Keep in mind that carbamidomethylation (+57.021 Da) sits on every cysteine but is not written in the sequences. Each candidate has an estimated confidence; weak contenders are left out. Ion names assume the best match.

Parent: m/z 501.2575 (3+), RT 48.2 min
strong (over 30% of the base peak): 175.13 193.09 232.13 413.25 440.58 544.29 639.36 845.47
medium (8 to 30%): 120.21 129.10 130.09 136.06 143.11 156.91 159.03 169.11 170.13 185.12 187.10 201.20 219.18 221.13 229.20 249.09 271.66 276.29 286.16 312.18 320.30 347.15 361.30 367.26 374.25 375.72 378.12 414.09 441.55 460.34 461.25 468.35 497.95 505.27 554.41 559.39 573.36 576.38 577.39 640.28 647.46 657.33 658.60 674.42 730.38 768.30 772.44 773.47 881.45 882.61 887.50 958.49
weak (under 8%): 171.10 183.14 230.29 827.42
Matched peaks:
  175.13 y1 +R
  312.18 y2 +H
  413.25 y3 +T
  544.29 y4 +M
  657.33 y5 +L
  772.44 y6 +D
  887.50 y7 +D
  367.26 b3 +RPI
  468.35 b4 +T
  730.38 b6 +FD
  845.47 b7 +D
  958.49 b8 +L
  639.36 y5-H2O
  827.42 b7-H2O
  129.10 a1
  120.21 immonium F
  414.09 y3 isotope
Candidate peptides:
  RPITFDDLMTHR: confident
Molecular formula: C65H104N20O19S
Calculated monoisotopic mass: 1500.7507 Da
Error: -0.0 ppm
Share of listed intensity explained: 38%
Bond coverage: 9 of 11
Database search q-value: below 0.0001
Precursor neutral mass: 1500.751 Da

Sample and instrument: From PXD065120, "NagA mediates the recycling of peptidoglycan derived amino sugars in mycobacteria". The sample was sourced from Mycolicibacterium smegmatis. Conditions of this sample: material: whole cells; medium: Middlebrook 7H9; time: mid-exponential phase (OD600 0.8); genotype: wild type. Enzyme: trypsin. Analysis was carried out on Orbitrap Fusion. Low-resolution MS/MS; allow 0.5 m/z on fragment masses.